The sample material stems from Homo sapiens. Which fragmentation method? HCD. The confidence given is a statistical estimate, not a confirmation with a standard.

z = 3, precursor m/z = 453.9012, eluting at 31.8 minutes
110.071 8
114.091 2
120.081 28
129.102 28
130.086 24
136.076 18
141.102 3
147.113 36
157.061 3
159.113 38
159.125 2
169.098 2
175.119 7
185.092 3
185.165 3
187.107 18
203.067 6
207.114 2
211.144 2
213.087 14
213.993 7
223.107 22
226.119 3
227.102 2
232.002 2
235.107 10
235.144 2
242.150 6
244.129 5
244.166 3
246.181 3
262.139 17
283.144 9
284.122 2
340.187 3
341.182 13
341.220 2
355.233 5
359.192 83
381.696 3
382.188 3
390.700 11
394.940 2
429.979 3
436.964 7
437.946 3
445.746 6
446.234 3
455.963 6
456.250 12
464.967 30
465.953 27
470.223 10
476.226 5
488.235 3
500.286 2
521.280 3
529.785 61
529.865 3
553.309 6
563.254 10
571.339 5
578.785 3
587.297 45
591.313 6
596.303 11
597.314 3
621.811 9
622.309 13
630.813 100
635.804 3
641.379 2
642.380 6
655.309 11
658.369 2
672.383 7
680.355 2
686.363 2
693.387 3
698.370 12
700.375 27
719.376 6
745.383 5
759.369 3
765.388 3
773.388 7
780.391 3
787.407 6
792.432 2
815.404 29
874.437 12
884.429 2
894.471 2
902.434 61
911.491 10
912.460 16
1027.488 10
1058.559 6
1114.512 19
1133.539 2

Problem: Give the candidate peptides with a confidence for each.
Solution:
#1 VSDFGRPLEPDK	0.99

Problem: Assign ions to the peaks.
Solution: 147.113 (y1+); 262.139 (y2+); 359.192 (y3+); 488.235 (y4+); 698.370 (y6+); 911.491 (y8+); 456.250 (y8++); 1058.559 (y9+); 529.785 (y9++); 587.297 (y10++); 630.813 (y11++); 187.107 (b2+); 129.102 (y1-H2O+); 130.086 (y1-NH3+); 244.129 (y2-H2O+); 341.182 (y3-H2O+); 470.223 (y4-H2O+); 680.355 (y6-H2O+); 894.471 (y8-NH3+); 578.785 (y10-NH3++); 621.811 (y11-H2O++); 169.098 (b2-H2O+); 284.122 (b3-H2O+); 159.113 (a2+); 185.092 (internal PD-CO); 203.067 (internal SD); 211.144 (internal PL); 213.087 (internal PD); 227.102 (internal EP); 340.187 (internal PLE); 476.226 (internal DFGR); 120.081 (Imm-F); 622.309 (y11-H2O++ isotope)

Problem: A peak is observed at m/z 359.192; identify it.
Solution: The peak at m/z 359.192 is the ion y3+, which here means the last 3 residues (PDK), charge 1+.

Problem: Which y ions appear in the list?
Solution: y1, y2, y3, y4, y6, y8, y9, y10 and y11.

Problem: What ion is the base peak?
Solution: The signal at m/z 630.813 is annotated y11++: the last 11 residues (SDFGRPLEPDK), charge 2+.

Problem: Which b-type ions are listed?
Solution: b2.